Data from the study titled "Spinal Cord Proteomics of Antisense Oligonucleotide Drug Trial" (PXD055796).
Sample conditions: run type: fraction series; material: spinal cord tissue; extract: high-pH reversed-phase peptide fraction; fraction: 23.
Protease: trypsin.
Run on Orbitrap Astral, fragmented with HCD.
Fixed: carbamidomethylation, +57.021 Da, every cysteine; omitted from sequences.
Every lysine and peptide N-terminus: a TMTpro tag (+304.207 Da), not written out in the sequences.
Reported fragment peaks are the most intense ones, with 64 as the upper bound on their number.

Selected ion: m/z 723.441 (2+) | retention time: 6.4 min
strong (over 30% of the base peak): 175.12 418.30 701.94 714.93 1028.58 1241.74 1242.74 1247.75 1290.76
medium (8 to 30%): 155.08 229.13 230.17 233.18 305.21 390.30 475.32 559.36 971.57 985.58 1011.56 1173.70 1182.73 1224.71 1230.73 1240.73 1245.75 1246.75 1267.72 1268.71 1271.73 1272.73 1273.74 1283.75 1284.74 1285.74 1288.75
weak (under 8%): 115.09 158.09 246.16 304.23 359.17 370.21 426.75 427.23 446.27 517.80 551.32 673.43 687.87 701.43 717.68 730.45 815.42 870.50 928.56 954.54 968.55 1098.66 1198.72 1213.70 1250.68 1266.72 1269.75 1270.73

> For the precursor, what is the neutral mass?
Result 1444.867 Da; calc: (m/z − 1.00728) × 2.

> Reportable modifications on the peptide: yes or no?
Yes, the peptide is modified: citrullination on R6.

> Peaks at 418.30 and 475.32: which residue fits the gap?
The distance between the peaks is 57.02, which fits the residue mass of glycine (G), 57.02.

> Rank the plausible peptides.
LGPGTR[Deamidated]LSLAR, probability 90%

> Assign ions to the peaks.
175.12: y1 | 246.16: y2 | 446.27: y4 | 559.36: y5 | 971.57: y9 | 1028.58: y10 | 418.30: b1 | 475.32: b2 | 730.45: b5 | 158.09: y1-NH3 | 229.13: y2-NH3 | 954.54: y9-NH3 | 1011.56: y10-NH3 | 870.50: b6-NH3 | 1182.73: b9-H2O | 390.30: a1 | 714.93: prec-NH3²⁺ | 305.21: intact tag

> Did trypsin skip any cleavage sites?
No missed sites.

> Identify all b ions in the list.
b1, b2 and b5.